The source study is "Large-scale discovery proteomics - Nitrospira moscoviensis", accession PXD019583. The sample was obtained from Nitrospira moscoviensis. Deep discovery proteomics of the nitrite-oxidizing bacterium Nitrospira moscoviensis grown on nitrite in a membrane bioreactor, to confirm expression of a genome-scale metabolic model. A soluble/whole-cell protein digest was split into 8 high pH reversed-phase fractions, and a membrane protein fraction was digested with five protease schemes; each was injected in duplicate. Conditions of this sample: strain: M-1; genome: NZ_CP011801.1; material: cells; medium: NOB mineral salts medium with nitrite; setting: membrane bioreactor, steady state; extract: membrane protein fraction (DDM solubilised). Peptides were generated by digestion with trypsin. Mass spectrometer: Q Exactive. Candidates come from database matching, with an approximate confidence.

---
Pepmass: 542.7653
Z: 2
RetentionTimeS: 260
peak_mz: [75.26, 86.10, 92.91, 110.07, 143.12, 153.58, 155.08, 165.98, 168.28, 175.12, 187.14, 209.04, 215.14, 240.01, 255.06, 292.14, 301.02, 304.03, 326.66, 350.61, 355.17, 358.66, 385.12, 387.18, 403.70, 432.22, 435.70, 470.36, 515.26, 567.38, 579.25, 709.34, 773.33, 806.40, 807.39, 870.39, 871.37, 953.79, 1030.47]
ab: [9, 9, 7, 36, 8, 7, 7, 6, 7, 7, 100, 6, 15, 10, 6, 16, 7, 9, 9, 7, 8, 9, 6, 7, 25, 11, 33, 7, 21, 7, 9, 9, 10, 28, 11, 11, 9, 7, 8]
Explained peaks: 86.10 -> immonium L/I; 110.07 -> immonium H; 155.08 -> int. PG; 175.12 -> y1; 187.14 -> a2; 215.14 -> b2; 292.14 -> int. PGH; 326.66 -> y6-CH4SO++; 355.17 -> y7-CH4SO++; 358.66 -> y6++; 387.18 -> y7++; 403.70 -> y8-CH4SO++; 432.22 -> y4; 435.70 -> y8++; 515.26 -> y5-CH4SO; 579.25 -> y5; 709.34 -> y7-CH4SO; 773.33 -> y7; 870.39 -> y8
Proposed sequence: TLPGHM(ox)GAER 0.99
Calculated monoisotopic mass: 1083.5131 Da
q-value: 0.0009
Protein match: Large ribosomal subunit protein uL3 (rplC, A0A0K2G9U3)
Location: 157-166
Organism: Nitrospira moscoviensis
Measured neutral mass: 1083.516 Da
Order taken from the database: T1-L2, G7-E9